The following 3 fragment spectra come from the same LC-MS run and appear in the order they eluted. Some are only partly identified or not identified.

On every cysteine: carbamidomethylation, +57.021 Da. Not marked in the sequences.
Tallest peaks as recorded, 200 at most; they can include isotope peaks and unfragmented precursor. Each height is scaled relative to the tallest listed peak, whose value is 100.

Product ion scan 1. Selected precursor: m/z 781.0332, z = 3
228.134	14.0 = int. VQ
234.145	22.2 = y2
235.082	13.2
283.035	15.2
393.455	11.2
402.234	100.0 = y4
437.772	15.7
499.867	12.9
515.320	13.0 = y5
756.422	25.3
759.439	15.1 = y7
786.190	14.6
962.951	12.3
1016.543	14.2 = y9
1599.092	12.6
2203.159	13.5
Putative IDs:
#1 NGPGFHGDGDGGASVQEMLIPASK [0.60]

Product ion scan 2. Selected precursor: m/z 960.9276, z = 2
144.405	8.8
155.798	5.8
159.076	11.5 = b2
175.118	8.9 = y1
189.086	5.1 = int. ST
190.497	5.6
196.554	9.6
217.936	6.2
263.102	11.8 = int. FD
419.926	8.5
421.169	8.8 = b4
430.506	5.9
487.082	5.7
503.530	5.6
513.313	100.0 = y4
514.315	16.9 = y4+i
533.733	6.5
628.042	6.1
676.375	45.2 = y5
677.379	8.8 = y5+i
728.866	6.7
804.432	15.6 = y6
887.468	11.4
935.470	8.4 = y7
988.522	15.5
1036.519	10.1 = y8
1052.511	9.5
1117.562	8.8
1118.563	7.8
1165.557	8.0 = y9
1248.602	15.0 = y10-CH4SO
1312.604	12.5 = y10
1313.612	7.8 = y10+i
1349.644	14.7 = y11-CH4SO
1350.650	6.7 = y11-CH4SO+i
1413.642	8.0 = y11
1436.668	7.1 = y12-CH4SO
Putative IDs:
#1 SAFDSTM(ox)ETMQYPQIR [0.99]
Bond coverage: 11 of 15
Protein match: ATP-citrate synthase (ACLY, A0A671XM43)
Order not fixed by the main ion series: S1-A2, F3-D4, P13-I15

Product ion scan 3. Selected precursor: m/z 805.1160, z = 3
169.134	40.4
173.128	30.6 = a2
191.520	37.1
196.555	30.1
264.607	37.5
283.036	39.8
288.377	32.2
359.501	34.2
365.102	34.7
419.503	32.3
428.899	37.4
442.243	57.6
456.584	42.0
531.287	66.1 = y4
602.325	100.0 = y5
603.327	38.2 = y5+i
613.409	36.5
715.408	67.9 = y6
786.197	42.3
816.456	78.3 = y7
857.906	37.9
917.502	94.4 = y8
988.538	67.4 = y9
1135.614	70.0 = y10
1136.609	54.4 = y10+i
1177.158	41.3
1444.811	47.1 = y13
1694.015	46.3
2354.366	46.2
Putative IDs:
#1 SLIGIVEQEPVLFATTIAENIR [0.90]
Bond coverage: 8 of 21
Order not fixed by the main ion series: S1-E9, P10-L12, E19-R22

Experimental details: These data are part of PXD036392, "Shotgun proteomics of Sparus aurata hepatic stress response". The origin of the sample is Sparus aurata. Label-free shotgun proteomics of gilthead seabream liver to characterise the hepatic stress response. Three separate trials (overcrowding, repeated net handling with air exposure, and hypoxia) each compared a control group with a challenged group in triplicate tanks, with two fish sampled per tank. The peptides result from digestion with trypsin. Tandem mass spectra were obtained on Q Exactive.